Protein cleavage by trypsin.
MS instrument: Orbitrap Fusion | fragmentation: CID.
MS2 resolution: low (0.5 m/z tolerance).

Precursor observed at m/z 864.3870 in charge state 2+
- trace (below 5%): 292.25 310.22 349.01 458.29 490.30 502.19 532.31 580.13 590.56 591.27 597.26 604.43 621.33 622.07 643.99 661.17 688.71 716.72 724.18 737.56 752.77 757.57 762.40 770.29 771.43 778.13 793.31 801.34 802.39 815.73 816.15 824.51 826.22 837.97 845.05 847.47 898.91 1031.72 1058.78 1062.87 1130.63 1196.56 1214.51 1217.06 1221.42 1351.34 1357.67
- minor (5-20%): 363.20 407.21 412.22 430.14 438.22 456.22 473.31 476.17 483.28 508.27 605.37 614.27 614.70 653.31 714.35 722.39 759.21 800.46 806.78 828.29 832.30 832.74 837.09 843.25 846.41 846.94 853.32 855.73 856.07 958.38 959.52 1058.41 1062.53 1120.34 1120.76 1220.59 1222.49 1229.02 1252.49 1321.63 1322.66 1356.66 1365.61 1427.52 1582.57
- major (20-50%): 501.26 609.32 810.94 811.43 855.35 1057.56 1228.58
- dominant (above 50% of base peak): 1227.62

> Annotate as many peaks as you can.
y3	363.20
y6	714.35
y8	958.38
y9	1057.56
y10	1220.59
y11	1321.63
b3	407.21
b4	508.27
b6	770.29
b10	1252.49
b11	1365.61
y4-H2O	458.29
b4-H2O	490.30
b5-H2O	653.31
prec-H2O++	855.35
y8 isotope	959.52
y9 isotope	1058.41
y10 isotope	1221.42
y11 isotope	1322.66

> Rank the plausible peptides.
DYQTYVDETHLTDK [very high, 99%]